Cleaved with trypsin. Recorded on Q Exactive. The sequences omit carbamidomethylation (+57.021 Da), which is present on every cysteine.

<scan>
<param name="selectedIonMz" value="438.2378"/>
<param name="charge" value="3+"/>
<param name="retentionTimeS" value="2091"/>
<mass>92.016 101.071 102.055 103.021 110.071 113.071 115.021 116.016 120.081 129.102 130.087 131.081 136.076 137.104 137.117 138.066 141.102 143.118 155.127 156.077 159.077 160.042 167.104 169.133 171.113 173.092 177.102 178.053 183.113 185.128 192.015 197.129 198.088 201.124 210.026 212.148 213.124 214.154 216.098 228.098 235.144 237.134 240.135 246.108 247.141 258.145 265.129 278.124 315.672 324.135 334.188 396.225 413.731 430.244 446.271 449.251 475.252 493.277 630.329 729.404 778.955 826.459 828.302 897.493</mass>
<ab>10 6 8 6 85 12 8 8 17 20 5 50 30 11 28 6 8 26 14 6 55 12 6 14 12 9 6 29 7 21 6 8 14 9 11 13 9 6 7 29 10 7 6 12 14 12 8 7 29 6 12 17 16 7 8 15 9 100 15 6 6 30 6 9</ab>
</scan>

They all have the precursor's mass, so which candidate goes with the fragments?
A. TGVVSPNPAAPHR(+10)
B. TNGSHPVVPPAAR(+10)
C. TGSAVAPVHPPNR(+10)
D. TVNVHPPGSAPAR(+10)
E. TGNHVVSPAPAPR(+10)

Select C (TGSAVAPVHPPNR(+10)). The number of matched b and y ions is 3 for A, 2 for B, 13 for C, 2 for D and 2 for E.

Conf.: 99%
Peak labels: y1 (185.128) | y3 (396.225) | y4 (493.277) | y4++ (247.141) | y5 (630.329) | y5++ (315.672) | y6 (729.404) | y7 (826.459) | y7++ (413.731) | y8 (897.493) | y8++ (449.251) | b2 (159.077) | b3 (246.108) | b3-H2O (228.098) | a2 (131.081) | internal AV-CO (143.118) | internal PV-CO (169.133) | internal AV (171.113) | internal PV (197.129) | internal GSA-H2O (198.088) | internal GSA (216.098) | internal VH (237.134) | internal SAV-H2O (240.135) | internal SAV (258.145) | internal PVH (334.188) | immonium H (110.071)